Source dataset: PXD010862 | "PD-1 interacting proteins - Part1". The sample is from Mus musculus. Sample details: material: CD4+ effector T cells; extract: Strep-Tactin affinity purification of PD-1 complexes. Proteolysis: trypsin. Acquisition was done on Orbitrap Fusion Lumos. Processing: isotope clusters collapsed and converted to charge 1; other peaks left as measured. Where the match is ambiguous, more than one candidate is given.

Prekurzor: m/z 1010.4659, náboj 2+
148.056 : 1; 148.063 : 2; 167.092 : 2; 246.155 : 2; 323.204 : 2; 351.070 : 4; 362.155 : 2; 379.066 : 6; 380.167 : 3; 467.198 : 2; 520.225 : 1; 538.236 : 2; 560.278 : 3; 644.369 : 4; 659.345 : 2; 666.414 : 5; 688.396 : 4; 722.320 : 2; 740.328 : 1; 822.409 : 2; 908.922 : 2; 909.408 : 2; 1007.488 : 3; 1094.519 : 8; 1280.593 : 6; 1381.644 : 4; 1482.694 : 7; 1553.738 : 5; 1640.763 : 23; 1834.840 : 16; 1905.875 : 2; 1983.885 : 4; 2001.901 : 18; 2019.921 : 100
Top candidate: NAH(+57.02)SATTWSGQYVGGAEAR, probability 60%; or (+57.02)-NAHSATTWSGQYVGGAEAR, probability 25%
The site of the modification is ambiguous.
Protein match: Streptavidin (P22629) | Residues: 109-127 | Taxon: Streptomyces avidinii
Peak annotations (first sequence):
148.056 : 1 = ?; 148.063 : 2 = ?; 167.092 : 2 = ?; 246.155 : 2 = y2; 323.204 : 2 = ?; 351.070 : 4 = ?; 362.155 : 2 = b3-H2O; 379.066 : 6 = ?; 380.167 : 3 = b3; 467.198 : 2 = b4; 520.225 : 1 = b5-H2O; 538.236 : 2 = b5; 560.278 : 3 = y6; 644.369 : 4 = ?; 659.345 : 2 = y7; 666.414 : 5 = ?; 688.396 : 4 = ?; 722.320 : 2 = b7-H2O; 740.328 : 1 = b7; 822.409 : 2 = y8; 908.922 : 2 = y17-H2O++; 909.408 : 2 = y17-NH3++; 1007.488 : 3 = y10; 1094.519 : 8 = y11; 1280.593 : 6 = y12; 1381.644 : 4 = y13; 1482.694 : 7 = y14; 1553.738 : 5 = y15; 1640.763 : 23 = y16; 1834.840 : 16 = y17; 1905.875 : 2 = y18; 1983.885 : 4 = ?; 2001.901 : 18 = ?; 2019.921 : 100 = prec